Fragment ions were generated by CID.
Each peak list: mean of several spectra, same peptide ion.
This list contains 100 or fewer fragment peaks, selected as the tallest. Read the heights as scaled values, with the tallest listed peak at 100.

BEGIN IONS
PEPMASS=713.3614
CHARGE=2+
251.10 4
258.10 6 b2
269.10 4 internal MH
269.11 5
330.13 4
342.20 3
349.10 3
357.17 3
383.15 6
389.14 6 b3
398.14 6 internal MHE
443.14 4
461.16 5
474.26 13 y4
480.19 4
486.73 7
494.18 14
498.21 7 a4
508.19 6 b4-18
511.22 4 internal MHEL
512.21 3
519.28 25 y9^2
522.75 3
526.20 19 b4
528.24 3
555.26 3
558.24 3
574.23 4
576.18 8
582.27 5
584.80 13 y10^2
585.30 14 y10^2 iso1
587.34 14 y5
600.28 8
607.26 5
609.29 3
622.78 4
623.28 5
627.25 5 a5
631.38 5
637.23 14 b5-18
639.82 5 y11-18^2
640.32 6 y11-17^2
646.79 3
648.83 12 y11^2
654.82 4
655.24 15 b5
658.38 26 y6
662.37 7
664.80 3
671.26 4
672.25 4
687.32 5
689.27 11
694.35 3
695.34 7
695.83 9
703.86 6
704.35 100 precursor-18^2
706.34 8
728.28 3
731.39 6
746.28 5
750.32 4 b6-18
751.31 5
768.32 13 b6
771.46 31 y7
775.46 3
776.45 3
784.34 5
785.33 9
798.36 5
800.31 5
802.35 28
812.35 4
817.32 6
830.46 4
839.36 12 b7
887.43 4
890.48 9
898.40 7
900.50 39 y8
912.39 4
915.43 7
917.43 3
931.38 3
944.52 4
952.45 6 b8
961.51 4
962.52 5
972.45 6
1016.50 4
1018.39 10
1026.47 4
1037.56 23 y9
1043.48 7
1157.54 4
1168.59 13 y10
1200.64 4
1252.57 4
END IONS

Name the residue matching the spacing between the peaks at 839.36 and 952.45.
They sit 113.09 apart, and that matches leucine or isoleucine (L/I) (residue mass 113.08).

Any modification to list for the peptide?
No modification to report.

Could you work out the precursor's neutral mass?
1424.708 Da. Working: subtract the proton mass 1.00728 from the m/z, then multiply by 2.

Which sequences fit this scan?
EQMHELALGLER (firm, 99%)

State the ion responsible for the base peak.
Identity of m/z 704.35: precursor-18^2 - the whole peptide after loss of water.

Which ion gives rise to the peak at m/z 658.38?
mz=658.38; ion=y6; description=the last 6 residues (ALGLER), charge 1+